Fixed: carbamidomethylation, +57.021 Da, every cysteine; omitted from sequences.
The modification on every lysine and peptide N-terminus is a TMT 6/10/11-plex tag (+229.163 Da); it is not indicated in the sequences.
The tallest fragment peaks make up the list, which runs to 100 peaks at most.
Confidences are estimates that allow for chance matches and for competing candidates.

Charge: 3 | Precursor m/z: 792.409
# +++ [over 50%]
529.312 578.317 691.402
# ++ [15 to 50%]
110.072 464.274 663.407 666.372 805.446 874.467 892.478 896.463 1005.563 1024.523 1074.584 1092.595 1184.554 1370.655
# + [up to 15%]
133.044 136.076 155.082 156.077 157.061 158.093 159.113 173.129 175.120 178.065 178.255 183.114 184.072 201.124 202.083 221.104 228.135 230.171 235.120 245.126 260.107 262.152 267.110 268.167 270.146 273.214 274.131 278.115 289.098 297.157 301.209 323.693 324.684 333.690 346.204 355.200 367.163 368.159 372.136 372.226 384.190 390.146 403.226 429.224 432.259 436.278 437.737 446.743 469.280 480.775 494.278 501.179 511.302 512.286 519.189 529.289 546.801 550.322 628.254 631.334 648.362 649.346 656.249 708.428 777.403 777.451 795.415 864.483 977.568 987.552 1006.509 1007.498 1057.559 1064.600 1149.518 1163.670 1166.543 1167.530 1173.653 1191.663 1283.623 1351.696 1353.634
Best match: AYNINSLSVCQTEHPGISR [secure]
Mods: only the fixed ones | Formula: C98[13C]4H164N29[15N]O33S | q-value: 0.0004 | Protein: Acetolactate synthase small subunit (Dhaf_2483, B8FU97) | Residues: 27-45 | Taxon: Desulfitobacterium hafniense | Residues the ladder does not order: G16-I17
Peak assignments: b3 (578.317); y5 (529.312); b4 (691.402); b6 (892.478); b5 (805.446); y10 (1184.554); y6 (666.372); b8-H2O (1074.584); y8 (896.463); b6-H2O (874.467); b2 (464.274); b8 (1092.595); a4 (663.407); imm H (110.072); y12 (1370.655); b7 (1005.563); y9 (1024.523); b1 (301.209); y7 (795.415); y11 (1283.623); a6 (864.483); y5-NH3 (512.286); internal-CQ (289.098); intact tag (230.171); y1 (175.120); imm C(cam) (133.044); y9-NH3 (1007.498); internal-PG (155.082); y4 (432.259); a3 (550.322); y10-NH3 (1167.530); y2 (262.152); a7 (977.568); b9-H2O (1173.653); internal-PGI (268.167); a1 (273.214); internal-HP (235.120); internal-NS (202.083); internal-SL-CO (173.129); internal-CQT-H2O (372.136); b7-H2O (987.552); internal-NS-H2O (184.072); a2 (436.278); b9 (1191.663); y5-H2O (511.302); y6-H2O (648.362); internal-CQT (390.146); internal-SL (201.124); y2-NH3 (245.126); y12-NH3 (1353.634); internal-NI (228.135); internal-PGIS (355.200); internal-EH (267.110); a8 (1064.600); a5 (777.451); y9-H2O (1006.509); y6-H2O 2+ (324.684); y7-H2O (777.403); internal-TEH (368.159); internal-SL-H2O (183.114); b10 (1351.696); y6 2+ (333.690); y6-NH3 (649.346); y10-H2O (1166.543); a9 (1163.670); imm Y (136.076); internal-CQTE (519.189); y1-NH3 (158.093); internal-YN (278.115); internal-VC (260.107)

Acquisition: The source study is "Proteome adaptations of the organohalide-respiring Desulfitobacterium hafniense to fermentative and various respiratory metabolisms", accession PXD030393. Sample species: Desulfitobacterium hafniense DCB-2. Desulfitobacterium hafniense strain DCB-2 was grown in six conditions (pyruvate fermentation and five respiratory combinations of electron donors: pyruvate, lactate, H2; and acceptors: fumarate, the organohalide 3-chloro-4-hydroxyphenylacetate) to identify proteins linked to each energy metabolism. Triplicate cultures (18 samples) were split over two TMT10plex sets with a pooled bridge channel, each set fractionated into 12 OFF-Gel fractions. Recorded for this sample: strain: DCB-2; material: cells; extract: OFF-Gel peptide fraction; fraction: 09. For digestion, trypsin was used. Fragmentation was carried out by HCD, with Orbitrap Fusion Lumos as the instrument.